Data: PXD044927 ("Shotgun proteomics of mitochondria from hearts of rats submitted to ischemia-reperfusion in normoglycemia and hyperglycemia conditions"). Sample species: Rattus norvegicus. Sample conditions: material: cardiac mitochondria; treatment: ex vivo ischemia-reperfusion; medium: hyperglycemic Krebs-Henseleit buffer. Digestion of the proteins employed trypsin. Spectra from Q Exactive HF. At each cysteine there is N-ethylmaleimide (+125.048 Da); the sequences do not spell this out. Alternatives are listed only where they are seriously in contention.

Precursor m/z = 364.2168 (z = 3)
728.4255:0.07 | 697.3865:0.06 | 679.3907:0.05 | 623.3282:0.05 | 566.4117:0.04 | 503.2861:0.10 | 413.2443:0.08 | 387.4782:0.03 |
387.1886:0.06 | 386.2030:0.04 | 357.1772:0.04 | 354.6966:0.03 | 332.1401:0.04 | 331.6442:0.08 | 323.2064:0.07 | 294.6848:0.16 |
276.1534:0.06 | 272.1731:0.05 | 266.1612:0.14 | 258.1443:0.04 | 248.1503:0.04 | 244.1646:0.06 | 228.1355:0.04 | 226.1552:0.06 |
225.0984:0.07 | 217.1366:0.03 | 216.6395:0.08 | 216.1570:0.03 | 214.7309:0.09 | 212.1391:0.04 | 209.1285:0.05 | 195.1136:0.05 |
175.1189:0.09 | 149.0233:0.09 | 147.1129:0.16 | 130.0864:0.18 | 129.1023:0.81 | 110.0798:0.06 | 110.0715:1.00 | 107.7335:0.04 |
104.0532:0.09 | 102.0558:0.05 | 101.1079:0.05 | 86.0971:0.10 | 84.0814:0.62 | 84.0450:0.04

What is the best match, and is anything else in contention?
HKPPKVQEK - 99%

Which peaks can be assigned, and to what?
Imm-H = 110.0715, y1-H2O = 129.1023, Imm-K-NH3 = 84.0814, y1-NH3 = 130.0864, y1 = 147.1129, b5²⁺ = 294.6848, b2 = 266.1612, y4 = 503.2861, y7²⁺ = 413.2443, y6 = 728.4255, internal KPP = 323.2064, internal KP = 226.1552, y2 = 276.1534, y3-NH3 = 387.1886, Imm-E = 102.0558, Imm-K = 101.1079, internal PP = 195.1136, internal VQ = 228.1355, y2-H2O = 258.1443, b2-H2O = 248.1503, y3-H2O = 386.2030, Imm-E-H2O = 84.0450, internal VQE = 357.1772

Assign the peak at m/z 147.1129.
That's y1 at m/z 147.1129, in other words the last residue (K), charge 1+.

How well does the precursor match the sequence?
The calculated value is m/z 364.2171, and the resulting error is -0.8 ppm.

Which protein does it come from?
Alpha-actinin-1 (Actn1, Q9Z1P2), residues 323 to 331; it is shared, with other genes numbering 5.

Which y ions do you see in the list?
y1, y2, y4, y6 and y7.